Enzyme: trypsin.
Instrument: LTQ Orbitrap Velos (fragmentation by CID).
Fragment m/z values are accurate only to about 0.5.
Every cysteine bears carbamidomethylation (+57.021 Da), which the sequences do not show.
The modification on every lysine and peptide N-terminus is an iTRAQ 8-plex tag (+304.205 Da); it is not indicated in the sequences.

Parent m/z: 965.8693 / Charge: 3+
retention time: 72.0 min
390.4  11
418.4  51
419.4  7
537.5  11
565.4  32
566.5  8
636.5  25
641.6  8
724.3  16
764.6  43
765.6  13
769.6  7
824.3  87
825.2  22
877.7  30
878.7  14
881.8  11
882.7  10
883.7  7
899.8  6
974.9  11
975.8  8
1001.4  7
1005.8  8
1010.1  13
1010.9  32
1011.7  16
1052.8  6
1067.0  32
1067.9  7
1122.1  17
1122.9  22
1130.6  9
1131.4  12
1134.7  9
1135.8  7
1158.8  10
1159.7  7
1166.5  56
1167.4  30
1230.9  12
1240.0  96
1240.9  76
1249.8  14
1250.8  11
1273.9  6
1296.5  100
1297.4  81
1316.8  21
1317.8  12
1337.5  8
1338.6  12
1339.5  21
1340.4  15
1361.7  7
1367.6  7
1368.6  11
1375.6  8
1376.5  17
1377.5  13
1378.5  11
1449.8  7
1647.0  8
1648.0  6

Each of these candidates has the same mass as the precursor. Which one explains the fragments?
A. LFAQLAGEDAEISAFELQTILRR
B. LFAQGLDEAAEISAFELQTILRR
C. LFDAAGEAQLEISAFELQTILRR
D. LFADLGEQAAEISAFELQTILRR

Option A. Tally of matched b and y ions: 21 for A, 15 for B, 8 for C and 13 for D.

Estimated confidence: 0.99
Peak labels:
| m/z | ion |
|---|---|
| 899.8 | y7 |
| 724.3 | y12^2 |
| 1647.0 | y14 |
| 824.3 | y14^2 |
| 881.8 | y15^2 |
| 974.9 | y17^2 |
| 1010.1 | y18^2 |
| 1067.0 | y19^2 |
| 1130.6 | y20^2 |
| 1166.5 | y21^2 |
| 1240.0 | y22^2 |
| 418.4 | b1 |
| 565.4 | b2 |
| 636.5 | b3 |
| 764.6 | b4 |
| 877.7 | b5 |
| 1005.8 | b7 |
| 1134.7 | b8 |
| 1249.8 | b9 |
| 1449.8 | b11 |
| 641.6 | y5-NH3 |
| 769.6 | y6-NH3 |
| 1158.8 | y9-NH3 |
| 1230.9 | y22-H2O^2 |
| 390.4 | a1 |
| 537.5 | a2 |
| 419.4 | b1 iso1 |
| 566.5 | b2 iso1 |
| 765.6 | b4 iso1 |
| 878.7 | b5 iso1 |
| 1135.8 | b8 iso1 |
| 1159.7 | y9-NH3 iso1 |
| 1250.8 | b9 iso1 |
| 1648.0 | y14 iso1 |